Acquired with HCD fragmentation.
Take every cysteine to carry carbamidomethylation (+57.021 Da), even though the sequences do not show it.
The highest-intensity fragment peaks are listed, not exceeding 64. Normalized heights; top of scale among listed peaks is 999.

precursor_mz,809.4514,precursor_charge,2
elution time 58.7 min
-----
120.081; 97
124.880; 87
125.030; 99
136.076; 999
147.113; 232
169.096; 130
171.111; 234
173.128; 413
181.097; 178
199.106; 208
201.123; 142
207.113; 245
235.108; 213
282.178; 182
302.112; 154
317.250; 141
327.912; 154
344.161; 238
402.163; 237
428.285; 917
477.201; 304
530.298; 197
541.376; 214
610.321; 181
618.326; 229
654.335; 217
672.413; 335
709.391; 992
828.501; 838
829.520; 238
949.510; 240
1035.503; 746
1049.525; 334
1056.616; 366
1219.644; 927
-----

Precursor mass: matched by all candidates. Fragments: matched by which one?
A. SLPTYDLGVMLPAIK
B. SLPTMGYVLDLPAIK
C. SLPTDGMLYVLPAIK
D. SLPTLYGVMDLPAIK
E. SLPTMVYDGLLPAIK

Answer: A (SLPTYDLGVMLPAIK).

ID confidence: 99%
Fragment matches: 136.076 [immonium Y]; 147.113 [y1]; 169.096 [int PA]; 171.111 [int LG]; 173.128 [a2]; 181.097 [int PT-H2O]; 199.106 [int PT]; 201.123 [b2]; 428.285 [y4]; 477.201 [int PTYD]; 541.376 [y5]; 672.413 [y6]; 709.391 [y13++]; 828.501 [y8]; 1056.616 [y10]